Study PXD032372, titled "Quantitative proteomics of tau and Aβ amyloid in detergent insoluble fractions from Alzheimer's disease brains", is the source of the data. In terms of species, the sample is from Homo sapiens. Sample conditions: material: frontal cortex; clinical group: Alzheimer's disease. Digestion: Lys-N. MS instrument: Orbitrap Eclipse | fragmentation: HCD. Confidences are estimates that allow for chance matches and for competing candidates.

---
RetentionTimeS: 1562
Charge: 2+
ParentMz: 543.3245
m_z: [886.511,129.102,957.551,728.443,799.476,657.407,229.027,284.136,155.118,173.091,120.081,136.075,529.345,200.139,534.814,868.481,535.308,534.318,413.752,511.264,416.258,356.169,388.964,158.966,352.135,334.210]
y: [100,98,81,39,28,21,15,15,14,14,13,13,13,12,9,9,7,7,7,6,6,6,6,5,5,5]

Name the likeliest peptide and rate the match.
KASAAQLRIQ
Confidence: 0.99

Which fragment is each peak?
200.139,b2
413.752,b8²⁺
416.258,y3
529.345,y4
534.318,p-H2O²⁺
534.814,p-NH3²⁺
657.407,y5
728.443,y6
799.476,y7
886.511,y8
957.551,y9

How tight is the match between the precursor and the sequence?
The m/z calculates to 543.3249, so the error is -0.8 ppm.

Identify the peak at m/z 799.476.
What appears at m/z 799.476 is y7, namely the last 7 residues (AAQLRIQ), charge 1+.